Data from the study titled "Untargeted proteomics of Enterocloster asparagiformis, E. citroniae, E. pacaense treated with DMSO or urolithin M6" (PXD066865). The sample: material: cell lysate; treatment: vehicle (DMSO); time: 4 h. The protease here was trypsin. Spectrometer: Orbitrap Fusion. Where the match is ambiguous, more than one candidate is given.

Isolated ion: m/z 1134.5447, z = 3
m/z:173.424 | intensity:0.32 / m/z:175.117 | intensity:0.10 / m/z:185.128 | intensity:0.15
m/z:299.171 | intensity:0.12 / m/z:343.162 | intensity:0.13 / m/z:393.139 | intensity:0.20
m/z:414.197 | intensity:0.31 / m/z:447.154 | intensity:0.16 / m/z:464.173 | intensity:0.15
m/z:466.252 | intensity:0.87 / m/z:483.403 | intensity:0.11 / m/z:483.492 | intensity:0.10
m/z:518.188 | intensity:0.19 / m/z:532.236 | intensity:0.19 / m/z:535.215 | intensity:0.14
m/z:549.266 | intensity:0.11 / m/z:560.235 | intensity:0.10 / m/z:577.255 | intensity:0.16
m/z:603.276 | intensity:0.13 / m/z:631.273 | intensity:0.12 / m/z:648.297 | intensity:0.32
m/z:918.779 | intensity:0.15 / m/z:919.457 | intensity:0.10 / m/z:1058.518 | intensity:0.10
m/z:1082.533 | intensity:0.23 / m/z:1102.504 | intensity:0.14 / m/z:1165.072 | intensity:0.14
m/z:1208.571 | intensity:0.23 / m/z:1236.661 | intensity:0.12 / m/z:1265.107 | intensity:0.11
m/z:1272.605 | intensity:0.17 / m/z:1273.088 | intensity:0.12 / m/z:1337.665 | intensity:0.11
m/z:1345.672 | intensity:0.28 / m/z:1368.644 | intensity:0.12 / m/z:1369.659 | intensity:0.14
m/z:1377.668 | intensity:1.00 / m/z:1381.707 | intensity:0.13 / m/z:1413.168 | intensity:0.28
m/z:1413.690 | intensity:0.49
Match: ALNDYAPIQSGIMSTIHAYTGDQM(ox)ILDGPHR 85%; else another sequence or form 15%
Elemental formula: C147H229N41O48S2
Calculated mass: 3400.6180 Da
Bond coverage: 11 of 30
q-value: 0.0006
Stretches of unproven order: A1-L2, P7-I8, G11-D22, Q23-D27, G28-H30
Peak identities: 175.117 is y1 | 466.252 is y4 | 1082.533 is y9 | 1165.072 is y21++ | 1208.571 is y22++ | 1272.605 is y23++ | 1377.668 is y25++ | 1413.168 is y26++ | 185.128 is b2 | 299.171 is b3 | 414.197 is b4 | 577.255 is b5 | 648.297 is b6 | 1345.672 is y25-CH4SO++ | 1368.644 is y25-H2O++ | 560.235 is b5-NH3 | 631.273 is b6-NH3 | 549.266 is a5 | 343.162 is int. LND | 393.139 is int. NDY | 464.173 is int. NDYA